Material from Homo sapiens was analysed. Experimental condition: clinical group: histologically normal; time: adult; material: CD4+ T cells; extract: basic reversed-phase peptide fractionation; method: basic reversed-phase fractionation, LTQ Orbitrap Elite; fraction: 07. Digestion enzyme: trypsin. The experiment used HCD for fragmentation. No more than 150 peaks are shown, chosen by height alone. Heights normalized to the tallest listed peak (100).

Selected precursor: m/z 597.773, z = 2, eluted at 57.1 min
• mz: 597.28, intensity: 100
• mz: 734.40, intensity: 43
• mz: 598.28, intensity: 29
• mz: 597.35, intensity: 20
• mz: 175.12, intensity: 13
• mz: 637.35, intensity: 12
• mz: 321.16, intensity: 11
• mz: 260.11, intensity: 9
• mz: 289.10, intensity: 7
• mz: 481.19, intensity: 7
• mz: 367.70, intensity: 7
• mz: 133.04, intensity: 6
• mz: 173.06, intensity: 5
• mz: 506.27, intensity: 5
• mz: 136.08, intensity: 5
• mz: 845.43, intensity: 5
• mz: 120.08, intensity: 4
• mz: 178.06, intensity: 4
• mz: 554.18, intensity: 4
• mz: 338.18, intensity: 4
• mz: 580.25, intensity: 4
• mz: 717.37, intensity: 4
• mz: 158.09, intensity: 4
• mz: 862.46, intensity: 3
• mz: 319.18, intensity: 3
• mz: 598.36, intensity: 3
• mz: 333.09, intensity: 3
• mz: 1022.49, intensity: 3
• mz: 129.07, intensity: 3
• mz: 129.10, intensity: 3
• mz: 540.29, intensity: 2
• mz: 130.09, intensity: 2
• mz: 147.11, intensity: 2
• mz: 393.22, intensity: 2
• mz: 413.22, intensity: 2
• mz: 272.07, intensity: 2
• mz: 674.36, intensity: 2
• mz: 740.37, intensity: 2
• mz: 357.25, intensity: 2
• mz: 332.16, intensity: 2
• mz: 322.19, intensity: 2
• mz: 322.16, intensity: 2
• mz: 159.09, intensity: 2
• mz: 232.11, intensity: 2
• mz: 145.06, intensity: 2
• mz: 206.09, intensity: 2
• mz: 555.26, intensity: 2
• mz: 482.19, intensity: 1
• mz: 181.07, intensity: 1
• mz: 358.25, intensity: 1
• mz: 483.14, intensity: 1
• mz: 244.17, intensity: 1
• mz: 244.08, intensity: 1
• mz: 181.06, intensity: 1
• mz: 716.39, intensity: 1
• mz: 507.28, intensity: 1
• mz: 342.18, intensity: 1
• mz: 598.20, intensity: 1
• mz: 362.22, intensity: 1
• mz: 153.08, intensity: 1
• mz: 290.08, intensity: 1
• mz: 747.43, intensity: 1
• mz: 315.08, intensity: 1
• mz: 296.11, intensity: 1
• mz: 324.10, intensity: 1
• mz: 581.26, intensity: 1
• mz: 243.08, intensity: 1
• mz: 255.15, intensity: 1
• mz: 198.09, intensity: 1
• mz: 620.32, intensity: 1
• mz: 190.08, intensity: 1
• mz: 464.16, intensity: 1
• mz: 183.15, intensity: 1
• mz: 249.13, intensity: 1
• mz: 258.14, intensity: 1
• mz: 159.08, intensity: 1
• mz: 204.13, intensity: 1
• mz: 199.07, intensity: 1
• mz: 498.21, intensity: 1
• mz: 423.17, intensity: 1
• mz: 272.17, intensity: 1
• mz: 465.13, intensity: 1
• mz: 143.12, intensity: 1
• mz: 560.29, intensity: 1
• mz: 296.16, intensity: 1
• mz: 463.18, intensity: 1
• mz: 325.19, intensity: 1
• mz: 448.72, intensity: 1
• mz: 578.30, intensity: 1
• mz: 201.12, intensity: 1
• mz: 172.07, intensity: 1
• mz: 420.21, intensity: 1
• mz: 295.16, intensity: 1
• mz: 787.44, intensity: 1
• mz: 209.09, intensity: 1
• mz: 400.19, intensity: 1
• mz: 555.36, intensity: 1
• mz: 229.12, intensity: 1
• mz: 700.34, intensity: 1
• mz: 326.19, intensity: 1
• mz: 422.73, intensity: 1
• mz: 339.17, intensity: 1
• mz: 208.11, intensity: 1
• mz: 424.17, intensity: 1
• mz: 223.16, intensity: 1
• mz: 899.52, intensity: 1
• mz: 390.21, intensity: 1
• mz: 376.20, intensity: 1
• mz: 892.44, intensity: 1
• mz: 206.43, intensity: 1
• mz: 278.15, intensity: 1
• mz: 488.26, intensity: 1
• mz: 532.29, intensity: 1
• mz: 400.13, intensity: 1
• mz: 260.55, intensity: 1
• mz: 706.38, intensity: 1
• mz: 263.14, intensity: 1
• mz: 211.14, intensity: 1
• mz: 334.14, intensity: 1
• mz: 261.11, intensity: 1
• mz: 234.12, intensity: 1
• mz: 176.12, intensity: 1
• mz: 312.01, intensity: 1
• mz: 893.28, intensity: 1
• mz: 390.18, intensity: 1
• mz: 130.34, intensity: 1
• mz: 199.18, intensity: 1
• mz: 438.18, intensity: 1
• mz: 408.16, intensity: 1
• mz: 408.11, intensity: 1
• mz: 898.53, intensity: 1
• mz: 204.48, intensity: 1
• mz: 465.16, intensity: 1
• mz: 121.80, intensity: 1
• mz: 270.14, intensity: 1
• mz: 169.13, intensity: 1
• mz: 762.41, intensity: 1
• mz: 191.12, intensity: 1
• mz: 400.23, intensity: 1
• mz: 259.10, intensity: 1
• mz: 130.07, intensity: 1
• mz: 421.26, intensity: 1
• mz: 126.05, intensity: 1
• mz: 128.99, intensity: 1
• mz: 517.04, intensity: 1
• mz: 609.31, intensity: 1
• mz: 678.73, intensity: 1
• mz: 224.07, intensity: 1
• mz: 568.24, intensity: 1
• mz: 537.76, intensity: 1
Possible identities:
  (+43.01)-EC(+57.02)QPPFAFR - almost certain
Calculated monoisotopic mass: 1193.5288 Da | Bond coverage: 8 of 8 | Organism: Homo sapiens | Precursor neutral mass: 1193.531 Da
Assignments:
ion	m/z
imm(F)	120.08
imm(C(cam))	133.04
a1	145.06
y1-NH3	158.09
b1	173.06
y1	175.12
y1 iso1	176.12
int. C(+57.02)Q	289.10
b2-H2O	315.08
y5++	319.18
y2	322.19
b2	333.09
int. PPF	342.18
y6++	367.70
y3-NH3	376.20
y3	393.22
int. PPFA	413.22
y4	540.29
int. PPFAF	560.29
y5-NH3	620.32
y5	637.35
y6-NH3	717.37
y6	734.40
y7-NH3	845.43
y7	862.46
y8	1022.49